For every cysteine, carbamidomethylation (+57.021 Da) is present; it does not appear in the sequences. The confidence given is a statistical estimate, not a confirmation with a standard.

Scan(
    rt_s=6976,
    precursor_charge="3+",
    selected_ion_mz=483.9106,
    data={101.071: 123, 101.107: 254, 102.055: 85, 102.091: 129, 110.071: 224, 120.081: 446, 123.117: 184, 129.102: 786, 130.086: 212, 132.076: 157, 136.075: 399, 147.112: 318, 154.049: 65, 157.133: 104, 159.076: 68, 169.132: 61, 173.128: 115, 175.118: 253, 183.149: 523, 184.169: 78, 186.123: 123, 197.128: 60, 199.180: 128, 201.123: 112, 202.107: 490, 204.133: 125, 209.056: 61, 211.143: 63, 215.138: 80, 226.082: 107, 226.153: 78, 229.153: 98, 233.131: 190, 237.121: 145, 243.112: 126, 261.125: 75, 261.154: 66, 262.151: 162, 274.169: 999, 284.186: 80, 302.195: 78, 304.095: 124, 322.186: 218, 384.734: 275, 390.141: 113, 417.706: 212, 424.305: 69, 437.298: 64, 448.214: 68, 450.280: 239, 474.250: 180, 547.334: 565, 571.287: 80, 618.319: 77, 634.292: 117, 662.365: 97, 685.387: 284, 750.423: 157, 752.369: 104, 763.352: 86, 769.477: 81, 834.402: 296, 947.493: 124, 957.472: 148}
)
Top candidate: NQM[Oxidation]IIGDDPKFR
ID confidence: moderate, 80%
Alternative assignments: NQM[Oxidation]LLGDDPKFR (very low, 20%)
These differ only by I and L, which have the same mass.
Measured neutral mass: 1448.710 Da
Peak labels (top candidate): 101.07 imm(Q), 101.11 imm(K), 120.08 imm(F), 175.12 y_1, 226.08 b_2-NH3, 243.11 b_2, 274.17 y_4++, 322.19 y_2, 390.14 b_3, 417.71 y_7++, 450.28 y_3, 474.25 y_8++, 547.33 y_4, 662.37 y_5, 834.40 y_7, 947.49 y_8

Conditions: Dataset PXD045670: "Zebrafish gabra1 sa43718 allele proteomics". The sample under study is from Danio rerio. Experimental condition: material: whole brain homogenate. The enzyme used for digestion was trypsin. Recorded on Q Exactive.